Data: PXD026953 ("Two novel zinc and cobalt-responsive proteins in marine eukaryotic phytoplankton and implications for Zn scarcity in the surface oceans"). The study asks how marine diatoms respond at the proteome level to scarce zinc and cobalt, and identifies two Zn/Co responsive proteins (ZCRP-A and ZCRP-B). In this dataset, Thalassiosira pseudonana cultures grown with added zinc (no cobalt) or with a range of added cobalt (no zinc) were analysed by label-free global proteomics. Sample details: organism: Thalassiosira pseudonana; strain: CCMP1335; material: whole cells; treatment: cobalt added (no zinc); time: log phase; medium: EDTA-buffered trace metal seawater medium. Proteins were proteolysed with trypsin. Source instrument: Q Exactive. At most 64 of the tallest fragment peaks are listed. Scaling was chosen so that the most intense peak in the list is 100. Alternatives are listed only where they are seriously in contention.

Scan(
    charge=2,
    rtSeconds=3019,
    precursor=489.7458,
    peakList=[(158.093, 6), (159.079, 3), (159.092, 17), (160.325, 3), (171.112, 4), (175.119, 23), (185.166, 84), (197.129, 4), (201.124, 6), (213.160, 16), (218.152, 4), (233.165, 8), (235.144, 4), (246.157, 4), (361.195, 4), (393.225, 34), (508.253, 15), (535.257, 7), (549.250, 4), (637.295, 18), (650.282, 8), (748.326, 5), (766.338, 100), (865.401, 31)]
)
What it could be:
* LVEEDFAR (almost certain, 99%)
Modifications: none
Monoisotopic mass: 977.4818 Da
Precursor mass error: -4.9 ppm
Explained intensity: 82%
Bond coverage: 7 of 7
Peptide ends: one end was not made by the enzyme
Residues the ladder does not order: none
Explained peaks: 766.338 is y6, 185.166 is a2, 393.225 is y3, 865.401 is y7, 175.119 is y1, 637.295 is y5, 213.160 is b2, 508.253 is y4, 158.093 is y1-NH3, 748.326 is y6-H2O, 246.157 is y2